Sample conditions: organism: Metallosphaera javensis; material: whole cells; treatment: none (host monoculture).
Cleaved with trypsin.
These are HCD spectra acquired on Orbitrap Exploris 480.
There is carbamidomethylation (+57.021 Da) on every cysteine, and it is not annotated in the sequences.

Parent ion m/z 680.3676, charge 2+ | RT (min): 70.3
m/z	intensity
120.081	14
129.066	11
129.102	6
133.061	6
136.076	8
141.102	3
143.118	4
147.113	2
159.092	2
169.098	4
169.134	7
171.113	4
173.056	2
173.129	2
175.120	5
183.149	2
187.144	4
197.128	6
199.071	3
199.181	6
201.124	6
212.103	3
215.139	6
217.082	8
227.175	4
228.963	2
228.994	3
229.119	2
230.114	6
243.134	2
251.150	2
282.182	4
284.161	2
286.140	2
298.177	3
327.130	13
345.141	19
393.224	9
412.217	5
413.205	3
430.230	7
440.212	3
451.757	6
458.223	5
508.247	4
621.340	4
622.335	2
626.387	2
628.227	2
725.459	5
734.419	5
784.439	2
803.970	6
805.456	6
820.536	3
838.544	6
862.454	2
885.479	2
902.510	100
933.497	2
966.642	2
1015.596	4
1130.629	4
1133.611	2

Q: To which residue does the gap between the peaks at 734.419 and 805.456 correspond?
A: The residue mass of alanine (A) is 71.037, which matches the gap of 71.037.

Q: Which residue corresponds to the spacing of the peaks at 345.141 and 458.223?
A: A difference of 113.082 is observed; it matches leucine or isoleucine (L/I), residue mass 113.084.

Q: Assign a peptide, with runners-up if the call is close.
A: GATDIPALIDFAR (prob. 0.99)

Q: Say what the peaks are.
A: Imm-F = 120.081, b2 = 129.066, internal PA-CO = 141.102, internal PA = 169.098, y1 = 175.120, internal TD-H2O = 199.071, internal LI-CO = 199.181, internal DI-CO = 201.124, b3-H2O = 212.103, internal TD = 217.082, internal LI = 227.175, internal DI = 229.119, b3 = 230.114, internal IPA = 282.182, b4-H2O = 327.130, b4 = 345.141, y3 = 393.224, a5 = 430.230, b5-H2O = 440.212, y8²⁺ = 451.757, b5 = 458.223, y4 = 508.247, y5 = 621.340, y6 = 734.419, y7 = 805.456, y8-NH3 = 885.479, y8 = 902.510, y9 = 1015.596, y10 = 1130.629

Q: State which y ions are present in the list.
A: y1, y3, y4, y5, y6, y7, y8, y9 and y10.

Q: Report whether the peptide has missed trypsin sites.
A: None.